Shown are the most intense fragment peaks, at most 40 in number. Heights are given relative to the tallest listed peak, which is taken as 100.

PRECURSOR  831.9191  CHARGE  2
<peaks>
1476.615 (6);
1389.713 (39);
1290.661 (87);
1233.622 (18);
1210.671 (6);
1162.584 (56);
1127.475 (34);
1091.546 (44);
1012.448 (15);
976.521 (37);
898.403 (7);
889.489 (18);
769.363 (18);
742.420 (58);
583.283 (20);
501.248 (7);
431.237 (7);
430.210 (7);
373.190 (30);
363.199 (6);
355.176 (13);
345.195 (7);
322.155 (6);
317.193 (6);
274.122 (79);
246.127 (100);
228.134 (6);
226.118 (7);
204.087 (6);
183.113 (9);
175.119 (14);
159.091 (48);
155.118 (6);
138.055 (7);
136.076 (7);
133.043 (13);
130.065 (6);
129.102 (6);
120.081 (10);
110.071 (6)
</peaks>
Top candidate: C(+57.02)LVGAAN(+0.98)SFPTLNAAR [near certain]
PTMs: carbamidomethylation on C1 and deamidation on N7 | Formula: C71H115N21O23S | Monoisotopic mass: 1661.8195 Da | Precursor mass error: +2.5 ppm | Cleavages seen: 11 of 15 | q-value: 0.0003 | Observed mass: 1661.824 Da | Residues whose order the peaks leave open: C1-L2, P10-L12
Ions assigned:
a(2) 246.13
b(2) 274.12
y(7) 742.42
y(11) 1162.58
y(10) 1091.55
y(14) 1389.71
y(9) 976.52
b(3) 373.19
y(8) 889.49
y(12) 1233.62
y(1) 175.12
b(3)-H2O 355.18
a(1) 133.04
Imm-F 120.08
a(3) 345.20
y(4) 431.24
b(4) 430.21
b(5) 501.25
y(3) 317.19
internal LN 228.13

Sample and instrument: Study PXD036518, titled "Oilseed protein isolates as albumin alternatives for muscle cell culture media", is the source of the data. Experimental condition: organism: Brassica napus; material: rapeseed protein isolate; extract: alkaline extraction, acid precipitation, soluble at pH 7.2, ultrafiltration 3 kDa. Digestion protease: trypsin. The measurements used Orbitrap Exploris 480 as the mass spectrometer and HCD for fragmentation.